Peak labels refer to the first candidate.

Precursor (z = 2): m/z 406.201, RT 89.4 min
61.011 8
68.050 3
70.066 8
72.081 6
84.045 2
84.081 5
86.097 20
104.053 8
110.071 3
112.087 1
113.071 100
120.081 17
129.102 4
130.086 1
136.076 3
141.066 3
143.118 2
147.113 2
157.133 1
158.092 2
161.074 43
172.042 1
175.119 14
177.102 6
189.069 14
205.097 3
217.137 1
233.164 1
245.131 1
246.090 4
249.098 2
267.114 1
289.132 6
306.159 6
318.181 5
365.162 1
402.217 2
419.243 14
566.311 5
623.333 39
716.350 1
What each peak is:
ion	m/z
a2	161.07
y5	623.33
L/I immonium	86.10
F immonium	120.08
b2	189.07
y1	175.12
y3	419.24
M immonium	104.05
internal GF-CO	177.10
y2	306.16
y2-NH3	289.13
internal GFL	318.18
y4	566.31
b3	246.09
internal GF	205.10
y1-NH3	158.09
y3-NH3	402.22
R-NH3 immonium	112.09
internal LM-CO	217.14
internal LM	245.13
Top hit: GMGFLMR - confident
Explained intensity: 58%
Cleavages seen: 5 of 6
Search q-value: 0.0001
Precursor neutral mass: 810.387 Da
Order not fixed by the main ion series: G1-M2

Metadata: The study covers Homo sapiens and Mus musculus. Enzymatic digestion was performed using trypsin. Instrument = Q Exactive.